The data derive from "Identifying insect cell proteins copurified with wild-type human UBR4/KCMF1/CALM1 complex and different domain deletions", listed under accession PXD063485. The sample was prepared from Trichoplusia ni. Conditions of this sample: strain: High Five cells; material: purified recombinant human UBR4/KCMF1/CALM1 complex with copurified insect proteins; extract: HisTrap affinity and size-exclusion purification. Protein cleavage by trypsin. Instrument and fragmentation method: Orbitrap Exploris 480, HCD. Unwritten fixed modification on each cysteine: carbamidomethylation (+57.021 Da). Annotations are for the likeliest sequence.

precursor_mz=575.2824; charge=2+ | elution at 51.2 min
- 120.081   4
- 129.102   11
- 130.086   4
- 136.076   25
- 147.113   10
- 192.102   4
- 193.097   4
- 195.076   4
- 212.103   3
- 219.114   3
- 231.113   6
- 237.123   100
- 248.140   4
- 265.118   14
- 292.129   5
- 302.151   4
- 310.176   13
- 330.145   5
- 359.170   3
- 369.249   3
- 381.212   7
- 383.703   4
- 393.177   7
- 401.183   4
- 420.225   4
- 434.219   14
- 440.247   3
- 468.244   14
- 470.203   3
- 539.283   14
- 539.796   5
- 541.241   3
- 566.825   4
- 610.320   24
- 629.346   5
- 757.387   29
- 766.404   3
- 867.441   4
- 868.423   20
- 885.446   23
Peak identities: 120.08: immonium F; 129.10: y1-H2O; 130.09: y1-NH3; 136.08: immonium Y; 147.11: y1; 219.11: int(FA); 237.12: a2; 265.12: b2; 292.13: int(YQ); 310.18: y2; 381.21: y3; 393.18: b3; 434.22: y8-H2O(2+); 468.24: y4; 539.28: y5; 610.32: y6; 757.39: y7; 867.44: y8-H2O; 868.42: y8-NH3; 885.45: y8
Candidate: TYQFAASAYK [high, 99%]
PTMs: none; Calculated monoisotopic mass: 1148.5502 Da; Error: +0.0 ppm; Bond coverage: 8 of 9; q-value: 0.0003; Protein match: Digestive cysteine proteinase 2 (LOC113494464, A0A7E5VJZ2); Location: 68-77; Species: Trichoplusia ni; Neutral mass: 1148.550 Da; Residues the ladder does not order: T1-Y2